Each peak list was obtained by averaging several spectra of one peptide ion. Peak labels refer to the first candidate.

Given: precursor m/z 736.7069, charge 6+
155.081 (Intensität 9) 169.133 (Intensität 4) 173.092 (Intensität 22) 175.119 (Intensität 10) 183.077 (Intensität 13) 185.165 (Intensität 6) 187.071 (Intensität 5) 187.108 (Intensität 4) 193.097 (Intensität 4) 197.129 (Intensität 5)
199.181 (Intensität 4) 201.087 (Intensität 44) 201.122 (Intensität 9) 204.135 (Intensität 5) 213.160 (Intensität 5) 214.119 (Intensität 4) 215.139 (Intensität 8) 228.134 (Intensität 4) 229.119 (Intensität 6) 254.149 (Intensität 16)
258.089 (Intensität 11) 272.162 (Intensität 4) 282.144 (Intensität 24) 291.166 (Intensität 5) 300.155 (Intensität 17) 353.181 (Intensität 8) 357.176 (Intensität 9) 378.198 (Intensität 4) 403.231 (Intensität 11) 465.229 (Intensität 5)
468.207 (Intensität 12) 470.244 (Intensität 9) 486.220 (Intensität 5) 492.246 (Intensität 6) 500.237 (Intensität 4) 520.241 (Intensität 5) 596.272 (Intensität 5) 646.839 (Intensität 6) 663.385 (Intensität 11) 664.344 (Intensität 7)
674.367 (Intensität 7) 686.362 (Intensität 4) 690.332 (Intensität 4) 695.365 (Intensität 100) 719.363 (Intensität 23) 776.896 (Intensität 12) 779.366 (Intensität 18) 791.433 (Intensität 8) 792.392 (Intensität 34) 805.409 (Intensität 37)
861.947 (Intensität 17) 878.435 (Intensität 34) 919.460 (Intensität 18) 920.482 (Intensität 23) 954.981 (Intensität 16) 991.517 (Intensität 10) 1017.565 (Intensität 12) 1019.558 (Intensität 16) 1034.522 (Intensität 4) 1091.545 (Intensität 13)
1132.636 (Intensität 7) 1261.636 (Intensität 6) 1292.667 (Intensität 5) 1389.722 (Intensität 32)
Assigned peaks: [(204.135, "y2"), (291.166, "y3"), (378.198, "y4"), (465.229, "y5"), (596.272, "y6"), (792.392, "y8"), (920.482, "y9"), (1019.558, "y10"), (1132.636, "y11"), (1292.667, "y12"), (646.839, "y12^2+"), (776.896, "y14^2+"), (805.409, "y15^2+"), (861.947, "y16^2+"), (353.181, "b3"), (1389.722, "b12"), (187.108, "y2-NH3"), (686.362, "b12-H2O^2+"), (197.129, "a2"), (173.092, "int EA-CO"), (183.077, "int EA-H2O"), (185.165, "int IV-CO"), (187.071, "int AD"), (201.087, "int EA"), (201.122, "int N[+0.9840]L-CO"), (213.160, "int IV"), (229.119, "int N[+0.9840]L"), (258.089, "int PC[+57.0215]"), (282.144, "int EAV-H2O"), (300.155, "int EAV"), (470.244, "int PC[+57.0215]IV")]
Proposed sequence: E[-18.0106]LQLPTSTYRFADSEN[+0.9840]LFREAVAAIGYPC[+57.0215]IVKPVMSSSGK
Probability correct: 0.90
Alternative assignments: none found
Matched intensity: 50%
Bonds covered: 15 of 39

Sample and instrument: Sampled organism(s): Escherichia coli. Precursor fragmentation: HCD.